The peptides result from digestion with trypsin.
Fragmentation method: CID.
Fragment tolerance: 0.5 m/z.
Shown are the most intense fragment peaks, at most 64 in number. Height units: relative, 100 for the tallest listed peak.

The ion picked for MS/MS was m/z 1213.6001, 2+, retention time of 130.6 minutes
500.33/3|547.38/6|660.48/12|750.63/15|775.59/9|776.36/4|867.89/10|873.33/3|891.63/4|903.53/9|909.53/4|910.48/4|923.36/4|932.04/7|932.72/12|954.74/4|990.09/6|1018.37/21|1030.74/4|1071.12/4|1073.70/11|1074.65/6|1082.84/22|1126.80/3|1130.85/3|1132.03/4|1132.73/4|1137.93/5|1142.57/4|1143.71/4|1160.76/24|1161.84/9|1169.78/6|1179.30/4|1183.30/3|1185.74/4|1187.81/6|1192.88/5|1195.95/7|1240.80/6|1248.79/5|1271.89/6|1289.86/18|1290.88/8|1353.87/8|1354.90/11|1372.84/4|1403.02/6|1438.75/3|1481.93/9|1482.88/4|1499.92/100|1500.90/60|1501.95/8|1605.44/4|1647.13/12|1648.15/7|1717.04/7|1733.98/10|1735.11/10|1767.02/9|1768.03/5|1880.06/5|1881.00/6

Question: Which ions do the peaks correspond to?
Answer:
1499.92 y14
1500.90 y14 isotope
1160.76 y11
1082.84 y20++
1018.37 y19++
1289.86 y12
750.63 y14++
1647.13 y15
660.48 y6
1073.70 y10
867.89 y16++
1733.98 y16
1735.11 y16 isotope
903.53 y8
1161.84 y11 isotope
775.59 y7
1481.93 y14-H2O
1767.02 b16
1290.88 y12 isotope
1353.87 b12
1648.15 y15 isotope
1717.04 y16-NH3
1074.65 y10 isotope
547.38 y5
1881.00 b17 isotope
1271.89 y12-H2O
1403.02 y13
1880.06 b17
1768.03 b16 isotope
1248.79 b11-H2O
909.53 b8-H2O

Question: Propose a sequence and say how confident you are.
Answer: YVEGDESFPIESGIKDITDAIK, firm, 99%

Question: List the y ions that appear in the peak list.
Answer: y5, y6, y7, y8, y10, y11, y12, y13, y14, y15, y16, y19 and y20.

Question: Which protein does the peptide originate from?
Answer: Diaminopimelate decarboxylase (lysA, A0A0H3KCP4), residues 242 to 263.

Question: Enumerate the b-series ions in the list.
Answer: b12, b16 and b17.

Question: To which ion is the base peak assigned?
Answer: That peak, m/z 1499.92, is y14: the last 14 residues (PIESGIKDITDAIK), charge 1+.